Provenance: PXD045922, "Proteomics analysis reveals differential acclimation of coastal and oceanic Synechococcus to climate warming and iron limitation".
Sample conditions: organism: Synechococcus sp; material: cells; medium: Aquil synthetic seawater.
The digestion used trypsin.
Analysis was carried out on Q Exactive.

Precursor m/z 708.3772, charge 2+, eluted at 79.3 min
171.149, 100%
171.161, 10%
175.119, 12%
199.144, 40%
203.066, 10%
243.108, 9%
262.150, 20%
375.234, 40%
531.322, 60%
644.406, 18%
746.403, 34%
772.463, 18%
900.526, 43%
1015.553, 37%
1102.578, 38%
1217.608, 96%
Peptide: VVDSDGAQLGVISR (confidence 99%)
Mods: none
Elemental formula: C59H102N18O22
Calculated monoisotopic mass: 1414.7416 Da
Precursor error: -1.2 ppm
Matched intensity: 91%
Cleavages seen: 10 of 13
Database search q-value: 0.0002
Assignments: y1 at 175.12, y2 at 262.15, y3 at 375.23, y5 at 531.32, y6 at 644.41, y7 at 772.46, y9 at 900.53, y10 at 1015.55, y11 at 1102.58, y12 at 1217.61, b2 at 199.14, a2 at 171.15, internal DS at 203.07